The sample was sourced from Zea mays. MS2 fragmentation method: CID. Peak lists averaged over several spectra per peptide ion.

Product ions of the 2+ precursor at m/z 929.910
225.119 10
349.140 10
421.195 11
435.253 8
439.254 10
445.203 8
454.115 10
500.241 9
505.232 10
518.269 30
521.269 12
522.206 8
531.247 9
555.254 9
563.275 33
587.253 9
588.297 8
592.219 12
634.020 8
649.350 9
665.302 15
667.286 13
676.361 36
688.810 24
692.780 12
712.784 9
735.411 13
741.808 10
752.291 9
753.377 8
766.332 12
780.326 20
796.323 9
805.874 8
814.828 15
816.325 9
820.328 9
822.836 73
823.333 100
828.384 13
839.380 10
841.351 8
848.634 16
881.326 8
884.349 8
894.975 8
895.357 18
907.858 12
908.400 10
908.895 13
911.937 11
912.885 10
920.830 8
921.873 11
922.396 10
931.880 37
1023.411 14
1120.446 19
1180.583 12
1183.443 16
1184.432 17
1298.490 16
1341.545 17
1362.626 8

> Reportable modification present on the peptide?
Yes. To be listed: carbamidomethylation on C7, oxidation on M11 and oxidation on M13.

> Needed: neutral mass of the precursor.
1857.805 Da, obtained as 2 × (m/z − 1.00728).

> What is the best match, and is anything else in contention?
1) TIYGQLC[Carbamidomethyl]QDDM[Oxidation]PM[Oxidation]VR (confidence 99%)

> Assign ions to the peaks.
y4 (518.269); y5 (665.302); y6 (780.326); y7 (895.357); y8 (1023.411); y9 (1183.443); y9 2+ (592.219); y11 2+ (712.784); y13 2+ (822.836); b5 (563.275); b6 (676.361); b11 (1341.545); int(YGQ) (349.140); y13 2+ iso1 (823.333); y9 iso1 (1184.432)

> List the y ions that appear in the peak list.
y4, y5, y6, y7, y8, y9, y11 and y13.